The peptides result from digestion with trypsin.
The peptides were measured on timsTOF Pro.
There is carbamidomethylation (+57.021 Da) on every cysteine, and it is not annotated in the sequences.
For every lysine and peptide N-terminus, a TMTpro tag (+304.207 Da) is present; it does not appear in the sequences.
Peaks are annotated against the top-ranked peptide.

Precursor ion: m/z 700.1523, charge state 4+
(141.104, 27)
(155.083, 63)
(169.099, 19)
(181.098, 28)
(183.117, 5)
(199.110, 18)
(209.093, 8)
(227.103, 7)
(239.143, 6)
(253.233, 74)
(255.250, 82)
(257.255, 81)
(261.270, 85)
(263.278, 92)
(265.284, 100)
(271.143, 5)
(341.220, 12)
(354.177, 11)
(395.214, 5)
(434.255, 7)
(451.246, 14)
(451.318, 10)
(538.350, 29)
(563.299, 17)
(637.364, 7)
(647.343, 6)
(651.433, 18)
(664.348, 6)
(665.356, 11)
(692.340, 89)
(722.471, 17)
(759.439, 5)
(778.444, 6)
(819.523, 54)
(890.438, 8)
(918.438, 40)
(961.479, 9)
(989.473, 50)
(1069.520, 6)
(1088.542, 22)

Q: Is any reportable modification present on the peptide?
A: No reportable modification.

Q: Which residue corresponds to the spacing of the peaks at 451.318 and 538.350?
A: Observed 87.032, residue mass 87.032, matched to serine (S).

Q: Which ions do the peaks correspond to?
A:
451.318: y1+ +K
538.350: y2+ +S
651.433: y3+ +I
722.471: y4+ +A
819.523: y5+ +P
434.255: b1+ +E
563.299: b2+ +E
692.340: b3+ +E
918.438: b5+ +PE
989.473: b6+ +A
1088.542: b7+ +V
664.348: a3+
890.438: a5+
961.479: a6+
354.177: internal-PGAQ

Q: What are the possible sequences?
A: {"EEEPEAVLPGAQPTLIPAISK": "99%"}

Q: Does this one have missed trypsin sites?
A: Zero.